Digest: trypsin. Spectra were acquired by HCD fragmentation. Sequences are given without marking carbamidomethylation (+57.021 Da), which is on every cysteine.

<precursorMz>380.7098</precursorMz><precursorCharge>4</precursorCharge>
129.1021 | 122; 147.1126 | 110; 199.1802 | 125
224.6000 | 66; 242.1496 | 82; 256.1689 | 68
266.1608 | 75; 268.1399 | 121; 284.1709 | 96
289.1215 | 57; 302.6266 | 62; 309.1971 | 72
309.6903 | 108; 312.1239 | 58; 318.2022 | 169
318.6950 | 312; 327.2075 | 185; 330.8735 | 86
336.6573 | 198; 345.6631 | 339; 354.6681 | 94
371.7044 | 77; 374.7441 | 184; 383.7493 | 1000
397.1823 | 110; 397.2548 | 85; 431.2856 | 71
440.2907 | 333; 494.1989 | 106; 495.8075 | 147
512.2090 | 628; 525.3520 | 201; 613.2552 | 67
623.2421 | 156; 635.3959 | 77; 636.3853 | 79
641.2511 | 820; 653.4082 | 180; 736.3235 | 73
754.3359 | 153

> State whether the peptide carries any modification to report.
Yes. What should be reported: cyclisation to pyroglutamate on the N-terminus.

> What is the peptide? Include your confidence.
[-17.0265]-QREDELIQKIHK, 99%

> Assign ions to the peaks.
y1 +K: 147.1126
y2 +H: 284.1709
y3 +I: 397.2548
y4 +K: 525.3520
y5 +Q: 653.4082
y5^2: 327.2075
y6^2 +I: 383.7493
y6^3: 256.1689
y7^2 +L: 440.2907
b2 +[-17.0265]-QR: 268.1399
b3 +E: 397.1823
b4 +D: 512.2090
b5 +E: 641.2511
b6 +L: 754.3359
y1-H2O: 129.1021
y2-H2O: 266.1608
y5-NH3: 636.3853
y5-NH3^2: 318.6950
y8-H2O^2: 495.8075
b4-H2O: 494.1989
b5-H2O: 623.2421
b5-H2O^2: 312.1239
b6-H2O: 736.3235
a5: 613.2552
internal IQ: 242.1496

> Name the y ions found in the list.
y1, y2, y3, y4, y5, y6 and y7.

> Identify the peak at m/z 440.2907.
m/z 440.2907 = y7^2; the last 7 residues (LIQKIHK), charge 2+.